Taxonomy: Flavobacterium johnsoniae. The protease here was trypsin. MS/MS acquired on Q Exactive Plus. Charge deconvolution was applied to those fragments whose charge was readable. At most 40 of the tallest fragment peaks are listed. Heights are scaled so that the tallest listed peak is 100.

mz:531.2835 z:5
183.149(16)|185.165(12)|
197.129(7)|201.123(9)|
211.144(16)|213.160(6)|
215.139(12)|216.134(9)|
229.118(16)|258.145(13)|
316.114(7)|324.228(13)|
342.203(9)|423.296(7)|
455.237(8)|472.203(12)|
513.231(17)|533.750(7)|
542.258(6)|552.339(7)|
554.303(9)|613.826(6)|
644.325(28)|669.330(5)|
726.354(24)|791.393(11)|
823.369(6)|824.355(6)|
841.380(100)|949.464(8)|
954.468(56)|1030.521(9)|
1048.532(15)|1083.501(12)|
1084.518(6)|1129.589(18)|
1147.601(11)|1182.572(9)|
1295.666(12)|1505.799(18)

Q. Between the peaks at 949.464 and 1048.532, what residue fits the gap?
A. The gap is 99.068, which matches valine (V), residue mass 99.068.

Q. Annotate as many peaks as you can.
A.
* 455.237 = y(4)
* 554.303 = y(5)
* 669.330 = y(6)
* 726.354 = y(7)
* 841.380 = y(8)
* 954.468 = y(9)
* 1083.501 = y(10)
* 542.258 = y(10)(2+)
* 1182.572 = y(11)
* 1295.666 = y(12)
* 1505.799 = y(14)
* 216.134 = b(2)
* 644.325 = b(6)
* 791.393 = b(7)
* 949.464 = b(9)
* 1048.532 = b(10)
* 1147.601 = b(11)
* 823.369 = y(8)-H2O
* 824.355 = y(8)-NH3
* 533.750 = y(10)-NH3(2+)
* 513.231 = b(5)-H2O
* 1030.521 = b(10)-H2O
* 1129.589 = b(11)-H2O
* 613.826 = b(12)-H2O(2+)
* 183.149 = PI-CO internal
* 185.165 = LV-CO internal
* 197.129 = VP internal
* 201.123 = VE-CO internal
* 211.144 = PI internal
* 213.160 = LV internal
* 229.118 = VE internal
* 258.145 = TGV internal
* 316.114 = GEE internal
* 324.228 = PIL internal
* 342.203 = LVE internal
* 423.296 = VPIL internal
* 552.339 = PILVE internal

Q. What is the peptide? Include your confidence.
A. SKGEELFTGVVPILVELDGDVNGHK
Estimated confidence: very high, 99%

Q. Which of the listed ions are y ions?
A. y4, y5, y6, y7, y8, y9, y10, y11, y12 and y14.